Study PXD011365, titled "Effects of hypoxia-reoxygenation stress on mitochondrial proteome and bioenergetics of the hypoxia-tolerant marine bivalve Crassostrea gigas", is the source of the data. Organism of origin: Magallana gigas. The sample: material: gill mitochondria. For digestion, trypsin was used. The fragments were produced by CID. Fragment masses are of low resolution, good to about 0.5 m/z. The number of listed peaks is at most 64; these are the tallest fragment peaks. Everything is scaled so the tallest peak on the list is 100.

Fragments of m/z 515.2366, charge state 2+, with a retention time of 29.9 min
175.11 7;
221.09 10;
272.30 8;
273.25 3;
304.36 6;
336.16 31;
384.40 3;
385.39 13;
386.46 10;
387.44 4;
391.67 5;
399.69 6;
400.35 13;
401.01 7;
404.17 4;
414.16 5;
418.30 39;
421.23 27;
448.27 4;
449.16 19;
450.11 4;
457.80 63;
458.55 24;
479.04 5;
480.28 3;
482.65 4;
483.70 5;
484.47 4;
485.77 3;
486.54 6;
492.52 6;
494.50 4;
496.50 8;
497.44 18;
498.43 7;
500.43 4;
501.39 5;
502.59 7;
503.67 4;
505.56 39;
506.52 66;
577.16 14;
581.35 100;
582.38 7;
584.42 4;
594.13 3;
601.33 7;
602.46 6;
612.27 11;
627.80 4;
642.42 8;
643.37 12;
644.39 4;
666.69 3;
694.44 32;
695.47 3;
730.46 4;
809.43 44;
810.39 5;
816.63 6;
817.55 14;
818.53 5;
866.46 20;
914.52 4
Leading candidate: YGDLYNER [99%]
Bonds covered: 7 of 7 | Measured neutral mass: 1028.459 Da | Residues the ladder does not order: none
Peak identities: y1 (175.11), y2 (304.36), y3 (418.30), y4 (581.35), y5 (694.44), y6 (809.43), y7 (866.46), b2 (221.09), b3 (336.16), b4 (449.16), b5 (612.27), a4 (421.23), parent-H2O++ (506.52), b4 iso1 (450.11), y4 iso1 (582.38), y5 iso1 (695.47), y6 iso1 (810.39)